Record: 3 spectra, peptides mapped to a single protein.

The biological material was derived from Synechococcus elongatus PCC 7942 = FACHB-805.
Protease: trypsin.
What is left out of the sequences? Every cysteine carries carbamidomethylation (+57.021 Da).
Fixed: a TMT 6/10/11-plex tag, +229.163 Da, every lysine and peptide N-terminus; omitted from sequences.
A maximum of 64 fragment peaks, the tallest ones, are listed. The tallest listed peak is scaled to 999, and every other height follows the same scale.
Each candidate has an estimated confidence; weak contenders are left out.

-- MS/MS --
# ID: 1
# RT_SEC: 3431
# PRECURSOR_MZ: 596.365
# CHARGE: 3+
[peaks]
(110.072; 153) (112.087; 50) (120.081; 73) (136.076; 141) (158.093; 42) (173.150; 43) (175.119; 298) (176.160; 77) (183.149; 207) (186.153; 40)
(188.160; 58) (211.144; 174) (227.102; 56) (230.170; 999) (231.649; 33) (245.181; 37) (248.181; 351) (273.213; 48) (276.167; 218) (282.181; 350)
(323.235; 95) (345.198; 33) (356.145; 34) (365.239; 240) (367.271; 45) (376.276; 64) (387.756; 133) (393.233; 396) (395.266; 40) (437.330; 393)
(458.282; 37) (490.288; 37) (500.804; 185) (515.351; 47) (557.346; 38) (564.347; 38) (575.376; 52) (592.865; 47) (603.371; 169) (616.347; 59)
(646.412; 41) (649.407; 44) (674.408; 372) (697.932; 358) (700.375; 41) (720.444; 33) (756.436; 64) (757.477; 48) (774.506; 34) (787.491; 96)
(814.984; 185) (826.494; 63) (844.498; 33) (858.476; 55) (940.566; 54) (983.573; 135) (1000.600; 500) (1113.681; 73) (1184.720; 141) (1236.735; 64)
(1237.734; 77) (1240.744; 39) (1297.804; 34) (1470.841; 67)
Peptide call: YPIAIPEEIKR (prob. 99%)
Peak identities: whole tag = 230.170; y6 = 1000.600; b1 = 393.233; b4 = 674.408; y10^2 = 697.932; internal PIA = 282.181; y1 = 175.119; a1 = 365.239; internal PI-CO = 183.149; y6^2 = 500.804; internal PI = 211.144; b3 = 603.371; y8 = 1184.720; immonium Y = 136.076; y6-NH3 = 983.573; y4^2 = 387.756; b5 = 787.491; y3^2 = 323.235; y7 = 1113.681; internal PE = 227.102; a3 = 575.376; immonium R-NH3 = 112.087; y4-NH3 = 757.477; y2-NH3 = 515.351; y8^2 = 592.865; y9^2 = 649.407; y1-NH3 = 158.093; a4 = 646.412; internal PIAI = 395.266; y7^2 = 557.346; b2 = 490.288; internal PEE = 356.145; y9 = 1297.804; y4 = 774.506

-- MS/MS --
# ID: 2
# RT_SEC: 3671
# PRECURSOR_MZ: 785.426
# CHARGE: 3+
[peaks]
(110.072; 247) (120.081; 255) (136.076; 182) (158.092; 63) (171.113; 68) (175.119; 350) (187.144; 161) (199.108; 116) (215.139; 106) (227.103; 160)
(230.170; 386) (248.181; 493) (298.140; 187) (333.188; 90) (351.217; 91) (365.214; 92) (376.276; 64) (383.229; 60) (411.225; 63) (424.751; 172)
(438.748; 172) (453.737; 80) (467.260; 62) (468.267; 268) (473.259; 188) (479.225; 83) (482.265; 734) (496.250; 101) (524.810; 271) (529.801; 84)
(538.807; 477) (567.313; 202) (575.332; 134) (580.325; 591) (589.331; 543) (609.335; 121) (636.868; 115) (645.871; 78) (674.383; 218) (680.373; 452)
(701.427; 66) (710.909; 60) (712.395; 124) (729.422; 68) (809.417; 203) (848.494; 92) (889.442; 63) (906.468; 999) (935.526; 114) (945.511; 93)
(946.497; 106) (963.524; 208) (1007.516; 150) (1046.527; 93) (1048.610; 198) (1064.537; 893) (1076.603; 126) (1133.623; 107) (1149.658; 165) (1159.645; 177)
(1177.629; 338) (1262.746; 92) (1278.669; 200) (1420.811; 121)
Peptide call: RSQGAFSLTIGTPEALYGTR (prob. 99%)
Peak identities: y8 = 906.468; y10 = 1064.537; b7^2 = 482.265; b9-H2O^2 = 580.325; b9^2 = 589.331; b8^2 = 538.807; y6 = 680.373; whole tag = 230.170; y1 = 175.119; immonium F = 120.081; b11^2 = 674.383; b7 = 963.524; y7 = 809.417; y12 = 1278.669; a8 = 1048.610; b7-H2O^2 = 473.259; internal PEA = 298.140; immonium Y = 136.076; b9-H2O = 1159.645; b6^2 = 438.748; internal LT-CO = 187.144; internal PE = 227.103; y9 = 1007.516; b8 = 1076.603; b5-NH3 = 712.395; y5 = 609.335; internal TP = 199.108; b10-H2O^2 = 636.868; a7 = 935.526; b7-NH3 = 946.497; internal LT = 215.139; y4 = 496.250; b7-H2O = 945.511; y10-H2O = 1046.527; b5^2 = 365.214; y3 = 333.188; b8-H2O^2 = 529.801; y4-NH3 = 479.225; y8^2 = 453.737; b10^2 = 645.871; internal IG = 171.113; b5 = 729.422; a5 = 701.427; y8-NH3 = 889.442; y1-NH3 = 158.092; internal PEAL = 411.225

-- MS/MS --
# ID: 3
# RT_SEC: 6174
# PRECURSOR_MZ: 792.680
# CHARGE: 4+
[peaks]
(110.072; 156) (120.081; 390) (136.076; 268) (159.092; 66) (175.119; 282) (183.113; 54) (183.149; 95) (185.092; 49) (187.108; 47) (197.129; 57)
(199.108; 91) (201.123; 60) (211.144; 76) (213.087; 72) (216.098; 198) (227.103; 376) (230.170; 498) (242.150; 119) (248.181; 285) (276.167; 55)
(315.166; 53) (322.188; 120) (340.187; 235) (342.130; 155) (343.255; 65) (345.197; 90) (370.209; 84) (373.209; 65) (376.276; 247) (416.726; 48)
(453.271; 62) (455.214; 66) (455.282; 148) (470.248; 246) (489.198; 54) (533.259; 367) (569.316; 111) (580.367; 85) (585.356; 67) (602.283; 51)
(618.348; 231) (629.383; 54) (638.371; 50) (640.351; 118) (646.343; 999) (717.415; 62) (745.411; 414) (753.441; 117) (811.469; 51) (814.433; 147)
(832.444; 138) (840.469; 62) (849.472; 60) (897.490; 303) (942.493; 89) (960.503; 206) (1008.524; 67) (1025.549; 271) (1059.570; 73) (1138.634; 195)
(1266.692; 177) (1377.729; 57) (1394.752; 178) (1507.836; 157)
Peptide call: DMGLVSQVFDPEILQQLQGSLAVGHTR (prob. 90%)
Peak identities: b4 = 646.343; whole tag = 230.170; b5 = 745.411; immonium F = 120.081; internal PE = 227.103; b3 = 533.259; y9 = 897.490; y1 = 175.119; y10 = 1025.549; y4 = 470.248; internal PEI = 340.187; a4 = 618.348; b7 = 960.503; internal SQ = 216.098; y11 = 1138.634; y13 = 1394.752; y12 = 1266.692; y14 = 1507.836; immonium H = 110.072; internal DPE = 342.130; b6-H2O = 814.433; b6 = 832.444; internal LQ = 242.150; y6 = 640.351; y7 = 753.441; y5 = 569.316; internal PE-CO = 199.108; b1 = 345.197; b7-H2O = 942.493; internal LQQ = 370.209; b8 = 1059.570; internal DP = 213.087; y10-NH3 = 1008.524; internal DPEI = 455.214; internal PEIL = 453.271; a5 = 717.415; y8 = 840.469; internal SL = 201.123; y13-NH3 = 1377.729; y2 = 276.167; internal FDPE = 489.198; internal SL-H2O = 183.113; internal VSQ = 315.166; internal DP-CO = 185.092; internal VS = 187.108

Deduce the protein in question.
Amidophosphoribosyltransferase (purF, Q55038).

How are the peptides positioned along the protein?
DMGLVSQVFDPEILQQLQGSLAVGHTR (73-99), RSQGAFSLTIGTPEALYGTR (181-200), YPIAIPEEIKR (473-483).

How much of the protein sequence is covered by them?
58 of 493 residues, which is 12%.